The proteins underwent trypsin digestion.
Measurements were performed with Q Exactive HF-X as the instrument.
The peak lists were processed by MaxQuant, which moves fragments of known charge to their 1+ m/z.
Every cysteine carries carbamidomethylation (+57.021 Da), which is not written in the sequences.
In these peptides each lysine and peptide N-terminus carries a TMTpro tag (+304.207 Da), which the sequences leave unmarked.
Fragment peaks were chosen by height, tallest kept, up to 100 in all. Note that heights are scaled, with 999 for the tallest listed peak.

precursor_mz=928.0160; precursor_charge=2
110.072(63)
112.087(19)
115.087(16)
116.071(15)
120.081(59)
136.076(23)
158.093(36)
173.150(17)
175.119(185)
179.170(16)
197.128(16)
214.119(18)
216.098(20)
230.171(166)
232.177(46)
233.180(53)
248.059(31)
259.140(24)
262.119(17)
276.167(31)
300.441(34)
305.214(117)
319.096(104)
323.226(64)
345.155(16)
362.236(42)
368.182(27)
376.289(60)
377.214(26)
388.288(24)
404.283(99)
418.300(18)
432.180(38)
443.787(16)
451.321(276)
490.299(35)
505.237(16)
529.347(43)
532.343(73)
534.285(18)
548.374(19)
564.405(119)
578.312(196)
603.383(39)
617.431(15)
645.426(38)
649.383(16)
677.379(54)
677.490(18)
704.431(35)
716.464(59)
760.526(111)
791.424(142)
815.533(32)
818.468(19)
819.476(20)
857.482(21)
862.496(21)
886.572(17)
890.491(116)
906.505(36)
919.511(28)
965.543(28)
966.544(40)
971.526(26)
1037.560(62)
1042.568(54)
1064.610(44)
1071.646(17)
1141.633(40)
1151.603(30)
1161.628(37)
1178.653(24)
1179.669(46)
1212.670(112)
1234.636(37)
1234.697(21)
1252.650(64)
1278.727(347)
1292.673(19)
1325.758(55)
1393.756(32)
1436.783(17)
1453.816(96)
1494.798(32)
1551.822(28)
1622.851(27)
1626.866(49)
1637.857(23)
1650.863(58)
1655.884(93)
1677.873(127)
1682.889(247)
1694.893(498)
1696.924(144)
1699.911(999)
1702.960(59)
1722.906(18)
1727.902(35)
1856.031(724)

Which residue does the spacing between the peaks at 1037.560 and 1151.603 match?
They sit 114.043 apart, and that matches asparagine (N) (residue mass 114.043).

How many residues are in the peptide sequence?
14 residues in total.

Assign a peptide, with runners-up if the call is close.
GTDVNVFNTILTTR (99%)

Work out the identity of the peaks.
175.119 is y1, 276.167 is y2, 377.214 is y3, 490.299 is y4, 603.383 is y5, 704.431 is y6, 818.468 is y7, 965.543 is y8, 1064.610 is y9, 1178.653 is y10, 362.236 is b1, 578.312 is b3, 677.379 is b4, 791.424 is b5, 890.491 is b6, 1037.560 is b7, 1151.603 is b8, 1252.650 is b9, 158.093 is y1-NH3, 259.140 is y2-NH3, 1161.628 is y10-NH3, 1234.636 is b9-H2O, 649.383 is a4, 862.496 is a6, 919.511 is p-NH3++, 112.087 is Imm-R-NH3, 120.081 is Imm-F, 305.214 is tag ion

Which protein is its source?
Annexin A1 (ANXA1, P04083), residues 215 to 228.

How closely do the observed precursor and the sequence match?
Error +0.2 ppm vs. calculated m/z 928.0159.

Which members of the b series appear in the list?
b1, b3, b4, b5, b6, b7, b8 and b9.

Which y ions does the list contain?
y1, y2, y3, y4, y5, y6, y7, y8, y9 and y10.